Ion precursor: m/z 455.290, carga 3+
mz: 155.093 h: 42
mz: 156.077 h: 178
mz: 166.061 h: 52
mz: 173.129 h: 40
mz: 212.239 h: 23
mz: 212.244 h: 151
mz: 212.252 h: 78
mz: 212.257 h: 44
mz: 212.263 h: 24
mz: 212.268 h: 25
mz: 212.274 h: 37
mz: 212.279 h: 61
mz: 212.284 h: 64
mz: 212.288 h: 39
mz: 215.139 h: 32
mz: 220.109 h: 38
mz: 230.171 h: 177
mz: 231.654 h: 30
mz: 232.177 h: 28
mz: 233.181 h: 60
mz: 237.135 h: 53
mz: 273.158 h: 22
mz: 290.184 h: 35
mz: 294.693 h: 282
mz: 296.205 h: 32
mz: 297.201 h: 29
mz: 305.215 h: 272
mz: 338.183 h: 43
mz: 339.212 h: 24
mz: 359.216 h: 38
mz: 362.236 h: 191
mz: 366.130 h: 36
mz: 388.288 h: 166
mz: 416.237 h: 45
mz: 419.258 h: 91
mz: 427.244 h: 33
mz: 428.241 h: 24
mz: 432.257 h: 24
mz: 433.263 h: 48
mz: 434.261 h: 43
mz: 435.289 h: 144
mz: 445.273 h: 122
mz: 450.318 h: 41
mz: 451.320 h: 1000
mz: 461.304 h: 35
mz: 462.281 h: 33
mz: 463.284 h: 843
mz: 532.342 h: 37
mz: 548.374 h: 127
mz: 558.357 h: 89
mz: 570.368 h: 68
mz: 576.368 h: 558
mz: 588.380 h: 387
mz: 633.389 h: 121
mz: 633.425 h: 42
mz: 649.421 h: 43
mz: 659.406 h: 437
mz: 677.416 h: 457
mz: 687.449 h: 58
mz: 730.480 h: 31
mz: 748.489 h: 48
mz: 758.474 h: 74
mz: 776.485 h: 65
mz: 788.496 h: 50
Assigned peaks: [(451.32, "y1"), (463.28, "b2"), (576.37, "b3"), (677.42, "b4"), (659.41, "b4-18"), (588.38, "y2"), (294.69, "y2^2"), (305.22, "tag ion"), (362.24, "b1"), (435.29, "a2"), (548.37, "a3"), (445.27, "b2-18"), (558.36, "b3-18"), (758.47, "b5-18"), (570.37, "y2-18"), (776.49, "b5"), (687.45, "y3"), (237.14, "internal-VH"), (788.50, "y4"), (748.49, "a5"), (649.42, "a4"), (338.18, "internal-TVH"), (215.14, "internal-TI")]
Suggested sequence: (+304.21)-GTITVHK(+304.21)
Probability correct: 99%
Alternative assignments: nothing close
PTMs: a TMTpro tag on the N-terminus and a TMTpro tag on K7
Bond coverage: 6 of 6

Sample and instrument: In terms of species, the sample is from Rattus norvegicus. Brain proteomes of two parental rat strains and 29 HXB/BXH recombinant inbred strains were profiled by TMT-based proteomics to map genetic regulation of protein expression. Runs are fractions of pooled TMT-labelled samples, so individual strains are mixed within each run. Recorded for this sample: material: whole brain. The digest was prepared with trypsin. Fragmentation: HCD; instrument: Orbitrap Fusion.